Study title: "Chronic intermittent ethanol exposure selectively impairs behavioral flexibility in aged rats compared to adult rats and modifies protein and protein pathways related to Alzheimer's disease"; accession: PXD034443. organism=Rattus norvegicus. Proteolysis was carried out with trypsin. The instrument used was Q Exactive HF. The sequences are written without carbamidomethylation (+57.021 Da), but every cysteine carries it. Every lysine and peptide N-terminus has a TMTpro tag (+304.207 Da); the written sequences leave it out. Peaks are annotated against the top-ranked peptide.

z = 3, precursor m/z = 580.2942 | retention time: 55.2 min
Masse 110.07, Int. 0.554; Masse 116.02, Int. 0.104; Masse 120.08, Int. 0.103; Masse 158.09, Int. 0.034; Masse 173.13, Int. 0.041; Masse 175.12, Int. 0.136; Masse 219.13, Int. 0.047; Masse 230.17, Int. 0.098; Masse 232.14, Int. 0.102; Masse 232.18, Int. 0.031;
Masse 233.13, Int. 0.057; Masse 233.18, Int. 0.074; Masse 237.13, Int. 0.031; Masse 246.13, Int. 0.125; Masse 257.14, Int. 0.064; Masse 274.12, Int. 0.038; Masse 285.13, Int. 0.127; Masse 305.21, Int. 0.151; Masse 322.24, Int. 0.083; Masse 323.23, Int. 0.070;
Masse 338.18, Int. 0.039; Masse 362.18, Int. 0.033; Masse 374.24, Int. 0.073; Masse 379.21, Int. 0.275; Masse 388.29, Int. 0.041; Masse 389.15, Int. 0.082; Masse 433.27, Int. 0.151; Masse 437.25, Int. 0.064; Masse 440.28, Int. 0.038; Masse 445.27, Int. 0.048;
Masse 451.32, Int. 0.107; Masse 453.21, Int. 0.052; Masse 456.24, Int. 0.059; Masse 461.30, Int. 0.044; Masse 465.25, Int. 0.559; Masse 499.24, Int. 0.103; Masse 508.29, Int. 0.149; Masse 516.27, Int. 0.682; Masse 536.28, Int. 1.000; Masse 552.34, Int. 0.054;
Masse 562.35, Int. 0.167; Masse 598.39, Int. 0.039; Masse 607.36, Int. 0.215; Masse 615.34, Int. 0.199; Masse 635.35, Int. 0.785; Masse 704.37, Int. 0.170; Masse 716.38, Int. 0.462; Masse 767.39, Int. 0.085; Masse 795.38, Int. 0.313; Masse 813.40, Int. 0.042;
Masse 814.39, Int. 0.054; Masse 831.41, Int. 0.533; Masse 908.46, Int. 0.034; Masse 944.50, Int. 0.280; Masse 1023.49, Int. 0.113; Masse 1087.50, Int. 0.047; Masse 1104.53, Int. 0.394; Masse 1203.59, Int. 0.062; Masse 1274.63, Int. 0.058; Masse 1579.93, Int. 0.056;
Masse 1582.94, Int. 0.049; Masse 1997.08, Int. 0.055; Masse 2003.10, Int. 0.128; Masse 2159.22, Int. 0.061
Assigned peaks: 110.07 imm(H); 120.08 imm(F); 158.09 y1-NH3; 175.12 y1; 232.14 y2; 237.13 int. VH; 246.13 int. CL-CO; 257.14 int. HF-CO; 274.12 int. CL; 285.13 int. HF; 305.21 intact tag; 338.18 int. TVH; 362.18 y3-NH3; 379.21 y3; 389.15 int. CLD; 437.25 a1; 453.21 int. DTVH; 465.25 b1; 499.24 y4-NH3; 508.29 a2; 516.27 y4; 536.28 b2; 607.36 a3; 615.34 y5; 635.35 b3; 716.38 y6; 767.39 a4; 795.38 b4; 813.40 y7-H2O; 814.39 y7-NH3; 831.41 y7; 908.46 b5; 944.50 y8; 1023.49 b6; 1087.50 y9-NH3; 1104.53 y9; 1203.59 y10; 1274.63 y11
Best candidate: CAVCLDTVHFGR - 99%
Modified residues: only the fixed ones; Molecular formula: C68[13C]7H120N20[15N]2O21S2; Precursor error: -0.4 ppm; Share of listed intensity explained: 81%; Bond coverage: 11 of 11; From protein: Citron rho-interacting kinase (Cit, E9PSL7); Location: 1402-1413